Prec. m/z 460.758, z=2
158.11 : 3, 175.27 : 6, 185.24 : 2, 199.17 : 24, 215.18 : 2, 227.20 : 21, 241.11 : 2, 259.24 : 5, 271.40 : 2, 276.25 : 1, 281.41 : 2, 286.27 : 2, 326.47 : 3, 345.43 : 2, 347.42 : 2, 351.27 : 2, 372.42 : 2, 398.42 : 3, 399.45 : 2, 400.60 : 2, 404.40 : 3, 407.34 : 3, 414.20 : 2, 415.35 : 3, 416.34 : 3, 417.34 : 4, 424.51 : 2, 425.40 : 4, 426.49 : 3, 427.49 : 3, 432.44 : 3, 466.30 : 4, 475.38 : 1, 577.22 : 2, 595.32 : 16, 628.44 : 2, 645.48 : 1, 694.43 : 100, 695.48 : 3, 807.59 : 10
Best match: (ac)-ALVYGVEK
Confidence in the match: firm, 99%
Close rivals: n/a
PTMs: acetylation on the N-terminus | Chemical formula: C43H69N9O13 | Calculated mass: 919.5015 Da | Explained intensity: 74% | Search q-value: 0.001 | Order not shown by the fragments: G5-V6, E7-K8
Fragment assignments:
199.17,a2
227.20,b2
259.24,y2-17
276.25,y2
326.47,b3
404.40,y7^2
415.35,y4-17
432.44,y4
595.32,y5
645.48,b6
694.43,y6
695.48,y6+i
807.59,y7

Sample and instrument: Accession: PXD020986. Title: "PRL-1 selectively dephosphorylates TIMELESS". Taxonomy: Drosophila melanogaster. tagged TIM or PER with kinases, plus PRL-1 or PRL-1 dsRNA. Sample details: strain: S2; material: cells, immunoprecipitated gel band. Peptides were produced with trypsin as the protease. Acquisition details: instrument LTQ Orbitrap Elite, fragmentation CID. Expect fragment mass errors of up to 0.5 m/z.